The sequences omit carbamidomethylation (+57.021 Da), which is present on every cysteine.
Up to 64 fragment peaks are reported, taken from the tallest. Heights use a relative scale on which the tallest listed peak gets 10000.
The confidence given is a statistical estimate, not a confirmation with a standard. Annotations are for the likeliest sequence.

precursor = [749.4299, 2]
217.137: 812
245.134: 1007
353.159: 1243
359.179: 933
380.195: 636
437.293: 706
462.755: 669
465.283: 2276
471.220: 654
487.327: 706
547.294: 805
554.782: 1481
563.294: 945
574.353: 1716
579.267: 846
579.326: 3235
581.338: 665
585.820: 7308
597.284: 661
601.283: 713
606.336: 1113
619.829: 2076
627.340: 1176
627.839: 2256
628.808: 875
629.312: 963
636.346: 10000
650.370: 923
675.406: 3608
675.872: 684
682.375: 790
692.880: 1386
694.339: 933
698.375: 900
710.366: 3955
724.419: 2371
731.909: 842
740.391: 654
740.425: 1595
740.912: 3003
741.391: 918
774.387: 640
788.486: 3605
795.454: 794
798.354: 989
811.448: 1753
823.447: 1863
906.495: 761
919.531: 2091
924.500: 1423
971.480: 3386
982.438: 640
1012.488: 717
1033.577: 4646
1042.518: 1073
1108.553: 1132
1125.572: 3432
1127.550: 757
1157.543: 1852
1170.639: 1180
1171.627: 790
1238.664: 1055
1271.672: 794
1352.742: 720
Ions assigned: 217.137 = internal ML-CO, 245.134 = internal ML, 353.159 = internal THN, 359.179 = internal NML, 462.755 = b8++, 465.283 = b4, 487.327 = y4, 554.782 = b10-NH3++, 563.294 = b10++, 574.353 = y5, 579.326 = b5, 585.820 = y10++, 619.829 = b11++, 627.340 = y11-H2O++, 627.839 = y11-NH3++, 636.346 = y11++, 675.406 = y6, 682.375 = a6, 692.880 = y12++, 710.366 = b6, 740.425 = prec-H2O++, 740.912 = prec-NH3++, 788.486 = y7, 795.454 = a7, 823.447 = b7, 906.495 = b8-H2O, 919.531 = y8, 924.500 = b8, 1033.577 = y9, 1108.553 = b10-NH3, 1125.572 = b10, 1170.639 = y10, 1238.664 = b11, 1271.672 = y11
Ranking:
- LITHNMLTSNILK: 0.99
Mods: none | Molecular formula: C66H116N18O19S | Error: +4.5 ppm | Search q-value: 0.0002 | Precursor neutral mass: 1496.845 Da | Residues the ladder does not order: L12-K13

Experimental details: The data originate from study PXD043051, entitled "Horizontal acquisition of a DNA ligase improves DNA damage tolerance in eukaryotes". Sample: Adineta vaga. Conditions of this sample: material: whole animal soluble protein extract. Proteins were proteolysed with trypsin. The instrument used was timsTOF Pro.